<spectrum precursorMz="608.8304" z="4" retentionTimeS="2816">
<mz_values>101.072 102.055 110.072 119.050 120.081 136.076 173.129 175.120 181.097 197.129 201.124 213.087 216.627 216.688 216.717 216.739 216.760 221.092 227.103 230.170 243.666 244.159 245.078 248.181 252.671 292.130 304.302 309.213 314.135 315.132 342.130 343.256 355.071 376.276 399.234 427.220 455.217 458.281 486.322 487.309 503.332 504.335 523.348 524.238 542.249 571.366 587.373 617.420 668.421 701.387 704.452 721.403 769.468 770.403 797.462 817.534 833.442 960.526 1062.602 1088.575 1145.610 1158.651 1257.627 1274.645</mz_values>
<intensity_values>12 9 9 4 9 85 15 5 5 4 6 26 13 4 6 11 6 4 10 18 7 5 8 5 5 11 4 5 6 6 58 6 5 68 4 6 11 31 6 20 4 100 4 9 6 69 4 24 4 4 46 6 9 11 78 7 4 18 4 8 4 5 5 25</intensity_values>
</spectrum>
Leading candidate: [TMT6plex]-IDLPEYQGEPDEISIQK[TMT6plex] - secure
Modified residues: a TMT 6/10/11-plex tag on the N-terminus and a TMT 6/10/11-plex tag on K17 | Precursor mass error: +1.5 ppm | Cleavages seen: 14 of 16 | Species: Rattus norvegicus | Residues the ladder does not order: P10-E12
Ion assignments: 504.335 = y2, 136.076 = immonium Y, 797.462 = b5, 571.366 = b3, 376.276 = y1, 342.130 = internal-EPD, 704.452 = y4, 458.281 = b2, 213.087 = internal-PD, 1274.645 = b9, 617.420 = y3, 487.309 = y2-NH3, 230.170 = tag ion, 960.526 = b6, 173.129 = internal-IS-CO, 101.072 = immonium Q, 455.217 = internal-DLPE, 292.130 = internal-YQ, 227.103 = internal-PE, 102.055 = immonium E, 769.468 = a5, 245.078 = internal-DE, 1088.575 = b7, 817.534 = y5, 315.132 = internal-QGE, 486.322 = y2-H2O, 542.249 = internal-PDEIS, 343.256 = b1, 201.124 = internal-IS, 252.671 = y2++, 1158.651 = y8, 309.213 = y3++, 244.159 = y2-NH3++, 1257.627 = b9-NH3, 1145.610 = b8, 668.421 = b4

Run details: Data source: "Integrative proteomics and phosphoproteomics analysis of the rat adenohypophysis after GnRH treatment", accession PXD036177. The sample material stems from Rattus norvegicus. Conditions of this sample: material: adenohypophysis; multiplexed conditions: negative control and GnRH (gonadorelin) treated. enzyme=trypsin. Acquisition: HCD on Q Exactive HF.